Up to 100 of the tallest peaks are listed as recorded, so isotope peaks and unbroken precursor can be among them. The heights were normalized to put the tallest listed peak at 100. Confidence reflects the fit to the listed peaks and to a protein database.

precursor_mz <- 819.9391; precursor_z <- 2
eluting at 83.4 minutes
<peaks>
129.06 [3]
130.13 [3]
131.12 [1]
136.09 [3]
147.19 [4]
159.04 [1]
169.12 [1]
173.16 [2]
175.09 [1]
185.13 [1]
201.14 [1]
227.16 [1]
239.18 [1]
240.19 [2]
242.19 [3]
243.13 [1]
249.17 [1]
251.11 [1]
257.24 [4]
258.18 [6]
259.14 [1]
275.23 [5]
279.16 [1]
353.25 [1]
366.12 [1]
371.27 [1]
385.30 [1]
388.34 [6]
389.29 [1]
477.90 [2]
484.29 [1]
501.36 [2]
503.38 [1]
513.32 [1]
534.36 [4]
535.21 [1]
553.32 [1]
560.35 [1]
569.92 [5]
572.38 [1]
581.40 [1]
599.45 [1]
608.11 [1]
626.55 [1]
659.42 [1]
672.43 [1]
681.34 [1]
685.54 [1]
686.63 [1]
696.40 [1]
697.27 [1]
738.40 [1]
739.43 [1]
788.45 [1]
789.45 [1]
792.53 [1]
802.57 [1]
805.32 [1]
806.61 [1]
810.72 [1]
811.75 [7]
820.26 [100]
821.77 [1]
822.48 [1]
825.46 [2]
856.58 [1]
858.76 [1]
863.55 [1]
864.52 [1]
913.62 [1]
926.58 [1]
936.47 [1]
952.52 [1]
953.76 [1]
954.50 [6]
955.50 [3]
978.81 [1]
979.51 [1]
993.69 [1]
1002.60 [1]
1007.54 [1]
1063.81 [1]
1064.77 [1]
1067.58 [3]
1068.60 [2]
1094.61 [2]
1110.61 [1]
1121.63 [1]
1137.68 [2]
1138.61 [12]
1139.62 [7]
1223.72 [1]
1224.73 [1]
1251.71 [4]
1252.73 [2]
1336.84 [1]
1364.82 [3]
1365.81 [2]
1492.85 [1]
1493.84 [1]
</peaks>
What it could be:
  (-17.03)-QLAERDEELAILQK - 99%
Modifications: cyclisation to pyroglutamate on the N-terminus; Chemical formula: C71H119N19O25; Calculated mass: 1637.8625 Da; Precursor error: +0.7 ppm; Intensity explained: 38%; Backbone bonds with an ion: 11 of 13; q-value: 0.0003
Ion assignments: 147.19 = y1, 275.23 = y2, 388.34 = y3, 501.36 = y4, 572.38 = y5, 685.54 = y6, 608.11 = y10++, 672.43 = y11++, 581.40 = b5, 696.40 = b6, 825.46 = b7, 954.50 = b8, 477.90 = b8++, 1067.58 = b9, 534.36 = b9++, 1138.61 = b10, 569.92 = b10++, 1251.71 = b11, 626.55 = b11++, 1364.82 = b12, 1492.85 = b13, 257.24 = y2-H2O, 258.18 = y2-NH3, 371.27 = y3-NH3, 484.29 = y4-NH3, 279.16 = b3-NH3, 936.47 = b8-H2O, 1121.63 = b10-NH3, 553.32 = a5, 1110.61 = a10, 1223.72 = a11, 1336.84 = a12, 389.29 = y3 13C, 697.27 = b6 13C, 955.50 = b8 13C, 1068.60 = b9 13C, 1139.62 = b10 13C, 1252.73 = b11 13C, 1365.81 = b12 13C, 1493.84 = b13 13C

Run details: Enzyme used for proteolysis: trypsin. Spectra from Orbitrap Fusion, fragmentation method HCD. Fragment tolerance: 0.5 m/z.